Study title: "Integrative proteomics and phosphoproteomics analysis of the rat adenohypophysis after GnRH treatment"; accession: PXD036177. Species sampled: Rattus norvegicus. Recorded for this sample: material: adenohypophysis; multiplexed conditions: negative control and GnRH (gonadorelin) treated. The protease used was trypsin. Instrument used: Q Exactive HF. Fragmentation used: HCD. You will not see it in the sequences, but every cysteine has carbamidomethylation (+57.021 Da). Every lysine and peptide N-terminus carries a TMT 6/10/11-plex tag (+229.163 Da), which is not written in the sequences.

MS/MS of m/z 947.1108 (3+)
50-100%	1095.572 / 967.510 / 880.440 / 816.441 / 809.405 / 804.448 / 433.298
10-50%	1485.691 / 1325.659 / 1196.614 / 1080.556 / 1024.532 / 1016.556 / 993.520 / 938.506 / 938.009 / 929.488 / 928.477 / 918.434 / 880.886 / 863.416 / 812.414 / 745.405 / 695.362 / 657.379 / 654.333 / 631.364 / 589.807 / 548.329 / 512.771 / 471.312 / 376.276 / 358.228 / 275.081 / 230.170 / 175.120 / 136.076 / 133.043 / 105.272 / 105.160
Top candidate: QIGEFYGATECNCSIANM[Oxidation]DGK [almost certain]
PTMs: oxidation on M18
Explained intensity: 82%
Backbone bonds with an ion: 18 of 20
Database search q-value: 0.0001
Source protein: Long-chain fatty acid transport protein 1 (Slc27a1, P97849)
Position in protein: 382-402
Protein's organism: Rattus norvegicus
Annotated peaks: imm(C(cam)) at 133.043, imm(Y) at 136.076, whole tag at 230.170, internal-CN at 275.081, b1 at 358.228, y1 at 376.276, y2 at 433.298, b2 at 471.312, y3 at 548.329, y4-CH4SO at 631.364, b4 at 657.379, y4 at 695.362, y5-CH4SO at 745.405, b5 at 804.448, y5 at 809.405, y6-CH4SO at 816.441, y6-NH3 at 863.416, y6 at 880.440, b6 at 967.510, y7 at 993.520, y8-CH4SO at 1016.556, b7 at 1024.532, y8 at 1080.556, b8 at 1095.572, b9 at 1196.614, b10 at 1325.659, b11 at 1485.691